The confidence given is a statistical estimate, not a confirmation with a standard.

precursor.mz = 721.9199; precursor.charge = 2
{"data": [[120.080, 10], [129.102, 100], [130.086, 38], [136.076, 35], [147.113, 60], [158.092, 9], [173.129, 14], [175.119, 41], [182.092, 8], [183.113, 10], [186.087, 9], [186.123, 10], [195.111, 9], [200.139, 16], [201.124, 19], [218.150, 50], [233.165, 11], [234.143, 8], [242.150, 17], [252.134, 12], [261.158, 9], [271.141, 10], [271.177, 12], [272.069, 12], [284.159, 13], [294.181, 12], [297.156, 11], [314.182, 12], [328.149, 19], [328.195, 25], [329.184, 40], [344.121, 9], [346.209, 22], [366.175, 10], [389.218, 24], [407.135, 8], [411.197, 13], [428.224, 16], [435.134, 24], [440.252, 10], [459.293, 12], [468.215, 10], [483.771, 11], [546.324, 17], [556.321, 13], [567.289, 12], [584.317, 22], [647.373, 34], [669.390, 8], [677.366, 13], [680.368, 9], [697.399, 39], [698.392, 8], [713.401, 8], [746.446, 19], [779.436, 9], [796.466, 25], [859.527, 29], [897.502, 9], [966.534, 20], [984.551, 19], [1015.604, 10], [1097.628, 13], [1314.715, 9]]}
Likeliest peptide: KGQNGVLVTSLQAK (firm, 99%)
PTMs: none | Monoisotopic mass: 1441.8253 Da | Mass error: -0.0 ppm | Backbone bonds with an ion: 12 of 13 | Residues the ladder does not order: G5-V6
Peak identities:
129.102  y1-H2O
130.086  y1-NH3
147.113  y1
158.092  internal-GQ-CO
186.087  internal-GQ
186.123  b2
200.139  y2-H2O
201.124  y2-NH3
218.150  y2
242.150  internal-LQ
271.141  internal-NGV
297.156  b3-NH3
314.182  b3
328.195  y3-H2O
329.184  y3-NH3
346.209  y3
411.197  b4-NH3
428.224  b4
440.252  b9-H2O++
459.293  y4
468.215  b5-NH3
483.771  b10-H2O++
546.324  y5
556.321  y11-H2O++
567.289  b6-NH3
584.317  b6
647.373  y6
680.368  b7-NH3
697.399  b7
713.401  parent-NH3++
746.446  y7
779.436  b8-NH3
796.466  b8
859.527  y8
897.502  b9
966.534  b10-H2O
984.551  b10
1015.604  y10
1097.628  b11
1314.715  y13

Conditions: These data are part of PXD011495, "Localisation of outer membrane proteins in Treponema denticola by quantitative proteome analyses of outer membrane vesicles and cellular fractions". The specimen is from Treponema denticola ATCC 35405. Sample conditions: strain: ATCC 35405. Digestion was done with trypsin. Instrument and fragmentation method: Q Exactive, HCD.